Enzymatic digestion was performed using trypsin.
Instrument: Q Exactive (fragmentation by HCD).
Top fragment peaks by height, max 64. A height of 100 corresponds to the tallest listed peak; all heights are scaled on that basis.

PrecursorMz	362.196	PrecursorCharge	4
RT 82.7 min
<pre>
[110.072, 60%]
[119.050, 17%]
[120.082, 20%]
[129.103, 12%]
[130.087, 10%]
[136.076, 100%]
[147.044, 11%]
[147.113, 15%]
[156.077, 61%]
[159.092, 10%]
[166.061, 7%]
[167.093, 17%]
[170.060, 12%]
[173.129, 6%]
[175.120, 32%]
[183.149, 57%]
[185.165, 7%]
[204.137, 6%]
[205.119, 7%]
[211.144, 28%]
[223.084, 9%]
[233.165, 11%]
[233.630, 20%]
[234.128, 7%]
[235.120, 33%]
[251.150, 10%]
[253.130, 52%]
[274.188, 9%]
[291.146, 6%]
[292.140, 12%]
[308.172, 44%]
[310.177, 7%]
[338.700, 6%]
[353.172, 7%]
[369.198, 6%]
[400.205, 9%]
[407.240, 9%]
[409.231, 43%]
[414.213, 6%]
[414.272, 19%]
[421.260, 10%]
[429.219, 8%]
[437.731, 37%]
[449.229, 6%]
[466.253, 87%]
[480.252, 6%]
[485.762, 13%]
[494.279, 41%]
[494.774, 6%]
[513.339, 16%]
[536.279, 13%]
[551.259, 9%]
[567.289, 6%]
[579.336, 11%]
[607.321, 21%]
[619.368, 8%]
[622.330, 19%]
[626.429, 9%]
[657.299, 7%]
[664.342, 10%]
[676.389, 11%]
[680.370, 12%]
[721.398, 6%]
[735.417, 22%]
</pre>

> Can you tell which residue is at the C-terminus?
Arginine, i.e. R.

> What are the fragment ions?
mz,ion
110.072,immonium H
136.076,immonium Y
175.120,y1
233.630,y3^2
338.700,y5^2
369.198,y2
414.213,b3
449.229,y3-17
466.253,y3
579.336,y4
657.299,b5
676.389,y5

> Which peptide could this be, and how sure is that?
YLHENLPLPH[+57.0215]R - 90%

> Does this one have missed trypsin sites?
No missed sites.

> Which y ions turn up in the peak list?
y1, y2, y3, y4 and y5.